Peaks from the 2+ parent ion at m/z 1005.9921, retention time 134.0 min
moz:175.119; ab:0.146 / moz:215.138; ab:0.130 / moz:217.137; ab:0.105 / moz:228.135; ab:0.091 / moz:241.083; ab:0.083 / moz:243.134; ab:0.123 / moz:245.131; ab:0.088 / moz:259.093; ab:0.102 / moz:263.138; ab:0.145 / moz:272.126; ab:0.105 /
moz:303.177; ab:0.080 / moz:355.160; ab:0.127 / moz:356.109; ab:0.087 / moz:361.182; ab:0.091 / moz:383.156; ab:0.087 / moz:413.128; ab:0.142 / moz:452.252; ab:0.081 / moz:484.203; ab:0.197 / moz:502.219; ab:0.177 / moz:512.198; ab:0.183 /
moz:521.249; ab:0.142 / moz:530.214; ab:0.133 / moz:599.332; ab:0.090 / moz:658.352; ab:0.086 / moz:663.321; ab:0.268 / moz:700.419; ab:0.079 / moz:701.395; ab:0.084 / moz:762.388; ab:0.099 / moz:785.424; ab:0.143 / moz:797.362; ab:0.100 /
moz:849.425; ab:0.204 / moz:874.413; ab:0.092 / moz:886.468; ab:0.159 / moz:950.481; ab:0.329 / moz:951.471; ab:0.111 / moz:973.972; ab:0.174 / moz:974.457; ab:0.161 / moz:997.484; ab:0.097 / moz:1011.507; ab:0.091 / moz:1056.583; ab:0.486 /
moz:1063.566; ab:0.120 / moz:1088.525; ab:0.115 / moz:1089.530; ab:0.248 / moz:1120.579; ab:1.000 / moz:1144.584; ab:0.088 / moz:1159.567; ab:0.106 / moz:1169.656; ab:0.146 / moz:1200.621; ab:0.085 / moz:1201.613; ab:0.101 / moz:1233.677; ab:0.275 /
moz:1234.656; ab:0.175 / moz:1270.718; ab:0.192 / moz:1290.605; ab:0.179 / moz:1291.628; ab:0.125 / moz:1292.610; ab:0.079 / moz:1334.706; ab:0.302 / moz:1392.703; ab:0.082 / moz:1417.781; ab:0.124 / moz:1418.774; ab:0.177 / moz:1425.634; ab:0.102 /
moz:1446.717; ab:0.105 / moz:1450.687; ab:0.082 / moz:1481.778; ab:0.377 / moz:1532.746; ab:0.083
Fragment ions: 175.12 = y1 | 215.14 = internal TI | 241.08 = b2-H2O | 259.09 = b2 | 272.13 = internal DGV | 303.18 = y3 | 356.11 = b3-H2O | 413.13 = b4-H2O | 512.20 = b5-H2O | 521.25 = y5 | 530.21 = b5 | 663.32 = y7 | 762.39 = y8 | 785.42 = y9-CH4SO | 849.43 = y9 | 886.47 = y10-CH4SO | 950.48 = y10 | 997.48 = precursor-NH3^2 | 1056.58 = y12-CH4SO | 1063.57 = y11 | 1120.58 = y12 | 1169.66 = y13-CH4SO | 1233.68 = y13 | 1270.72 = y14-CH4SO | 1334.71 = y14 | 1417.78 = y15-CH4SO | 1418.77 = y15-CH4SO M+1 | 1481.78 = y15
Suggested sequence: EEDGVFTIGLTSVAAAM(+15.99)AGR
Confidence: 99%
Chemical formula: C85H139N23O31S | Monoisotopic mass: 2009.9728 Da | Cleavages seen: 13 of 19 | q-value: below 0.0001 | Source protein: Glycine cleavage system H protein 5 (gcvH5, O66720) | Residues: 29-48 | Protein's organism: Aquifex aeolicus | Residues whose order the peaks leave open: D3-V5, A16-M17, A18-G19

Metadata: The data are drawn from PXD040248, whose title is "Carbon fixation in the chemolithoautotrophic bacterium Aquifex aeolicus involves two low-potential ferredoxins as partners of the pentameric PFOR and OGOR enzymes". The biological material was derived from Aquifex aeolicus. Sample conditions: strain: VF5; material: cells; medium: SME mineral medium with thiosulfate under H2/CO2; time: late exponential phase; extract: total protein extract (5% SDS), S-Trap digestion. Digest: trypsin. Mass spectrometer: Q Exactive. Fragmentation method: HCD.